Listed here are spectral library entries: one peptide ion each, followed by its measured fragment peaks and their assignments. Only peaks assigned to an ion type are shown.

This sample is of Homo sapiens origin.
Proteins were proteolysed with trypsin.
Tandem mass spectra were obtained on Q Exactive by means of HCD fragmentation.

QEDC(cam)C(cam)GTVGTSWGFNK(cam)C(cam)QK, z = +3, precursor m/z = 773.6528
(130.085, 905) "y1-NH3" | (131.080, 632) "int GT-CO" | (133.042, 2961) "imm C(cam)" | (147.112, 1110) "y1" | (159.075, 808) "int GT"
(159.091, 5684) "imm W" | (230.112, 2064) "a2" | (240.097, 878) "b2-H2O" | (241.080, 2737) "b2-NH3" | (258.108, 1459) "b2"
(258.141, 1174) "y2-NH3" | (275.169, 969) "y2" | (276.063, 933) "int DC(cam)" | (301.094, 1167) "int C(cam)GT-H2O" | (319.105, 1033) "int C(cam)GT"
(355.122, 1201) "b3-H2O" | (356.106, 2693) "b3-NH3" | (367.681, 580) "y5^2+" | (373.132, 3040) "b3" | (435.199, 2469) "y3"
(441.213, 746) "y6^2+" | (469.728, 2002) "y7^2+" | (515.155, 830) "b4-H2O" | (516.139, 1533) "b4-NH3" | (533.162, 1033) "b4"
(554.253, 920) "y8-NH3^2+" | (562.766, 1699) "y8^2+" | (606.281, 2317) "y9^2+" | (620.316, 1982) "y4" | (649.608, 577) "y16^3+"
(656.807, 890) "y10^2+" | (676.308, 742) "y11-H2O^2+" | (685.316, 5493) "y11^2+" | (717.330, 753) "y5-NH3" | (734.360, 3337) "y5"
(734.851, 1941) "y12^2+" | (767.651, 1912) "prec-H2O^3+" | (785.376, 1119) "y13^2+" | (804.875, 1071) "y14-H2O^2+" | (813.883, 3254) "y14^2+"
(833.248, 2517) "b7-H2O" | (851.263, 555) "b7" | (881.426, 2474) "y6" | (884.897, 808) "y15-H2O^2+" | (885.396, 1137) "y15-NH3^2+"
(893.900, 1970) "y15^2+" | (921.429, 997) "y7-NH3" | (932.321, 1539) "b8-H2O" | (938.447, 10000) "y7" | (1031.427, 1633) "y17^2+"
(1090.384, 602) "b10-H2O" | (1124.527, 4402) "y8" | (1211.558, 4006) "y9" | (1312.608, 1062) "y10" | (1369.629, 4221) "y11"
Posterior probability: 0.90